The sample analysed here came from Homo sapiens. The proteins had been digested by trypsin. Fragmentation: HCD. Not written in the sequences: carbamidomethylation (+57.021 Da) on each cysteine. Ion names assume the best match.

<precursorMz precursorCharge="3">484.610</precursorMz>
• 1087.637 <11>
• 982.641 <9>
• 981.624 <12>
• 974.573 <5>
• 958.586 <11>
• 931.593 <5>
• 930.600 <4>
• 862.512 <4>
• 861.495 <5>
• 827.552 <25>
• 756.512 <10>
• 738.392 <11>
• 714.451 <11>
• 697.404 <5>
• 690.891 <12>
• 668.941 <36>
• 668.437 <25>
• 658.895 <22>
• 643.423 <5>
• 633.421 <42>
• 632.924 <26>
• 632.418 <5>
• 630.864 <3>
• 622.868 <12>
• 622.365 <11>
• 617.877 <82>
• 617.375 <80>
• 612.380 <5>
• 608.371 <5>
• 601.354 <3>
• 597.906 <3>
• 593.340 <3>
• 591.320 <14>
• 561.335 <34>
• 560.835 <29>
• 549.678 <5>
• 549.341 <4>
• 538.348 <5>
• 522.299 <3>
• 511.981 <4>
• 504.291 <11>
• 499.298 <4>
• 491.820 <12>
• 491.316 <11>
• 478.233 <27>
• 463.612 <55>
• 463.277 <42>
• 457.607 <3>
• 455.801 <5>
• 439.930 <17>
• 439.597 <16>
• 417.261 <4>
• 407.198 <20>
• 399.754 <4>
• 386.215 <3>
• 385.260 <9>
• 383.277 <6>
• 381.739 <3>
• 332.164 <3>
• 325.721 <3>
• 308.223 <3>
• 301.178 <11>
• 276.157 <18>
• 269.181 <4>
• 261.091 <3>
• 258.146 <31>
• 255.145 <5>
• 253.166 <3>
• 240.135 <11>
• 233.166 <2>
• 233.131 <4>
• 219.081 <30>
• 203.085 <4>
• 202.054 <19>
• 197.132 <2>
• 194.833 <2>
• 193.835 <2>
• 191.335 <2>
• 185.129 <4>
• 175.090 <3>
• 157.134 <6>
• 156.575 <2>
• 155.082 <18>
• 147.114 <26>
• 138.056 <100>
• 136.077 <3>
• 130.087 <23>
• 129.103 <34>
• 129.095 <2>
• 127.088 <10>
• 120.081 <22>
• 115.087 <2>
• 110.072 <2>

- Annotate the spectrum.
  147.114  y1 +K
276.157  y2 +E
407.198  y3 +M
478.233  y4 +A
591.320  y5 +L
738.392  y6 +F
504.291  y8++ +RL
560.835  y9++ +L
617.375  y10++ +L
690.891  y11++ +M(ox)
219.081  b2 +AM(ox)
332.164  b3 +L
601.354  b5 +LR
301.178  b5++
861.495  b7 +LF
974.573  b8 +L
129.103  y1-H2O
130.087  y1-NH3
258.146  y2-H2O
608.371  y10-H2O++
658.895  y11-CH4SO++
155.082  b2-CH4SO
697.404  b6-NH3
981.624  b9-CH4SO
463.277  precursor-CH4SO+++
383.277  int. LLR
417.261  int. RLF
120.081  imm(F)
463.612  precursor-CH4SO+++ iso1
561.335  y9++ iso1
617.877  y10++ iso1

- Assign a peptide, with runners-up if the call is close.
  - AM(ox)LLRLFLAMEK (confidence 99%)

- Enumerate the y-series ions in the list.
  y1, y2, y3, y4, y5, y6, y8, y9, y10 and y11.

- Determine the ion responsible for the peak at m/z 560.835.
  m/z 560.835 is y9++: the last 9 residues (LRLFLAMEK), charge 2+.

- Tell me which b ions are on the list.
  b2, b3, b5, b7 and b8.